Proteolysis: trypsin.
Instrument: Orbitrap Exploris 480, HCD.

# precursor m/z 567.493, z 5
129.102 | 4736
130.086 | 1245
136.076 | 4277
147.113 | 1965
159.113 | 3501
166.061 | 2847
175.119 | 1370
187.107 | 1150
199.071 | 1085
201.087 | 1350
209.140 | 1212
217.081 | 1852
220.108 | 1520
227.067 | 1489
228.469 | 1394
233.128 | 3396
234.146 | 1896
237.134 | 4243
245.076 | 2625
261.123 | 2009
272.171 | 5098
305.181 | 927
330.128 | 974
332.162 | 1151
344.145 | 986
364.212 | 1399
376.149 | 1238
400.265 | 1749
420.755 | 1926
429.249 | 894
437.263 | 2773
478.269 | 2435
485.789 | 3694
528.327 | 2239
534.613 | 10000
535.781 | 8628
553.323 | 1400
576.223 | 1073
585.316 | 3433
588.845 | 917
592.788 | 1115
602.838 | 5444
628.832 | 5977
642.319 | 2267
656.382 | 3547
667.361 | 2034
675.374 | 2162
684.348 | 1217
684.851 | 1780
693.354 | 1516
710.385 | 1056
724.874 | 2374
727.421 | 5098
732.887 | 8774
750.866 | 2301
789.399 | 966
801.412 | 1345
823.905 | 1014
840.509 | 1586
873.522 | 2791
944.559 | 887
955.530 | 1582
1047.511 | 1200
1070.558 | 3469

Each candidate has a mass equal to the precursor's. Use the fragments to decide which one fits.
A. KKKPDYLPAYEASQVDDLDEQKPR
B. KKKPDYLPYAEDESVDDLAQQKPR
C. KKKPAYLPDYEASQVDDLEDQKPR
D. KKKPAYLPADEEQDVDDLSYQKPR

Which one? B, KKKPDYLPYAEDESVDDLAQQKPR. The matched b and y ions number 11 for A, 25 for B, 8 for C and 5 for D.

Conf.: 99%
Fragment annotation: b2 2+ at 129.10; imm. Y at 136.08; SV-CO internal at 159.11; y1 at 175.12; SV internal at 187.11; ES-H2O internal at 199.07; AE internal at 201.09; ES internal at 217.08; ED-H2O internal at 227.07; PY-CO internal at 233.13; ED internal at 245.08; PY internal at 261.12; y2 at 272.17; VDD internal at 330.13; PYA internal at 332.16; DDL internal at 344.15; y6 2+ at 364.21; PDY internal at 376.15; y3 at 400.27; y7 2+ at 420.76; b7 2+ at 437.26; y8 2+ at 478.27; b8 2+ at 485.79; y4 at 528.33; y9 2+ at 535.78; y10 2+ at 585.32; b10 2+ at 602.84; y11 2+ at 628.83; y5 at 656.38; b11 2+ at 667.36; y12-H2O 2+ at 684.35; y12-H2O 2+ isotope at 684.85; y12 2+ at 693.35; b12 2+ at 724.87; y6 at 727.42; y13 2+ at 750.87; b13 2+ at 789.40; b14-H2O 2+ at 823.91; y7 at 840.51; b7 at 873.52; y8 at 955.53; y9 at 1070.56